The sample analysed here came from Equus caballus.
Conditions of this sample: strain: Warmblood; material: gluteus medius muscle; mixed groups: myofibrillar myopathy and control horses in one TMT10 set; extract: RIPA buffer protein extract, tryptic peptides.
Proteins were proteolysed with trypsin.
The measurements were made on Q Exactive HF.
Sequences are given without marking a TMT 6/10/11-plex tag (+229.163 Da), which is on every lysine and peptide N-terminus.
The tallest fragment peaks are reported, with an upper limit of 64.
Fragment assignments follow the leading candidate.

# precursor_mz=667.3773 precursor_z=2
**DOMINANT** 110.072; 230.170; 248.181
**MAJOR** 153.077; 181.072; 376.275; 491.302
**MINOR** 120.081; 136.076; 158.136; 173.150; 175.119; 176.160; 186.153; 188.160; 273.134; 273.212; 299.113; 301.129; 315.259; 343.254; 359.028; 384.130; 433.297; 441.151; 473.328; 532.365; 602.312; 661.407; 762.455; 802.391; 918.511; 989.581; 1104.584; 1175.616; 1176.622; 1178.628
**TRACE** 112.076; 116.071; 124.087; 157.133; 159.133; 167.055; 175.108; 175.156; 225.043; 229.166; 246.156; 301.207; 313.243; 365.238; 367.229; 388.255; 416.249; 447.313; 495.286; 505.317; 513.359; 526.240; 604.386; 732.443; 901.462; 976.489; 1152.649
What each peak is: 230.17 cleaved tag | 376.28 y1 | 388.26 a1 | 416.25 b1 | 433.30 y2 | 532.37 y3 | 602.31 b3 | 661.41 y4 | 732.44 y5 | 802.39 b5 | 901.46 b6 | 918.51 y7
Best candidate: WGEAEVGK - 99%
Modifications: only the fixed ones; Molecular formula: C55[13C]8H98N12[15N]2O17; Bonds covered: 6 of 7; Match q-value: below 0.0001; From protein: Ryanodine receptor 1 (RYR1, A0A3Q2ID92); Observed mass: 1332.740 Da; Residues whose order the peaks leave open: G2-E3